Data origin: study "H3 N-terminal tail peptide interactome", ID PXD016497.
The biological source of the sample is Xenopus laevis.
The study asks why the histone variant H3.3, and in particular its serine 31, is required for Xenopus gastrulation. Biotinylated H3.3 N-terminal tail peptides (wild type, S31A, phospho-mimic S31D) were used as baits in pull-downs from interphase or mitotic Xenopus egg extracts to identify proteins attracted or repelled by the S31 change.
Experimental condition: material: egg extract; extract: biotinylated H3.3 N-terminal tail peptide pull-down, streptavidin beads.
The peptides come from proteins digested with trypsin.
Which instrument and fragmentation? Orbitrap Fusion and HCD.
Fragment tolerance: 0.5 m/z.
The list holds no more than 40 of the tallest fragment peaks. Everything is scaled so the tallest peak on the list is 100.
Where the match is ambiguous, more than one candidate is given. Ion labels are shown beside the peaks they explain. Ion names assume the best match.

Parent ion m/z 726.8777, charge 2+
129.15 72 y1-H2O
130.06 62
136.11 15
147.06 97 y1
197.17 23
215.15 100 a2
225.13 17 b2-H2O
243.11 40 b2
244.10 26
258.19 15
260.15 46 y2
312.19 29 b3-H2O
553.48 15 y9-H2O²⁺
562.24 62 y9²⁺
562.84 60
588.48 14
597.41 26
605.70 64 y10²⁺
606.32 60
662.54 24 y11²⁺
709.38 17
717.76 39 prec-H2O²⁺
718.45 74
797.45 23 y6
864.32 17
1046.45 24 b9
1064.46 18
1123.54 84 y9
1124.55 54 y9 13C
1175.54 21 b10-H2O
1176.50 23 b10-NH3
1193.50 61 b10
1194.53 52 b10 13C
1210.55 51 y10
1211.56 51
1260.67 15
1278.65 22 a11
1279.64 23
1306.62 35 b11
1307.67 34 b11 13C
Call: ELSPNDRFSFLK
Conf.: confident, 99%
Theoretical neutral mass: 1451.7409 Da
Error: -0.0 ppm
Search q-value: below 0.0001
Precursor neutral mass: 1451.741 Da